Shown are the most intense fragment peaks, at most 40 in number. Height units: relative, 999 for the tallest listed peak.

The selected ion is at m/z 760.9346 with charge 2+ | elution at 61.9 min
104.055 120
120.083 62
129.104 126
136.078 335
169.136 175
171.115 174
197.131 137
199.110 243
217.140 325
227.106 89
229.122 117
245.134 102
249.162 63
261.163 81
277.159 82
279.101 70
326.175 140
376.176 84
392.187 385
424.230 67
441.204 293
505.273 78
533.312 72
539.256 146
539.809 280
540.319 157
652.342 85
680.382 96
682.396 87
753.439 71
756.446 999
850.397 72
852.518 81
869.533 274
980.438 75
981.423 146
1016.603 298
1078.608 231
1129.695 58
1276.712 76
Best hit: IDYLFLPSGGLGLR
Reliability: 90%
Modifications: none
Explained intensity: 51%
Backbone bonds with an ion: 5 of 13
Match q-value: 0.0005
Neutral mass: 1519.855 Da
Peak labels: [(756.446, "y8+"), (392.187, "b3+"), (136.078, "imm(Y)"), (1016.603, "y10+"), (869.533, "y9+"), (171.115, "internal GL"), (539.256, "internal DYLF"), (229.122, "b2+"), (652.342, "b5+"), (277.159, "internal YL"), (261.163, "internal LF"), (505.273, "b4+"), (279.101, "internal DY"), (424.230, "internal YLF"), (249.162, "internal YL-CO"), (120.083, "imm(F)"), (1129.695, "y11+")]

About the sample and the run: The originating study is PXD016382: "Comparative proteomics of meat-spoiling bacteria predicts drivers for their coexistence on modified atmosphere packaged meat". The sample: material: bacterial cells; medium: meat simulation medium; time: exponential growth phase. The proteins were cleaved with trypsin. Peptides were fragmented with HCD and the spectra were recorded on Q Exactive HF-X.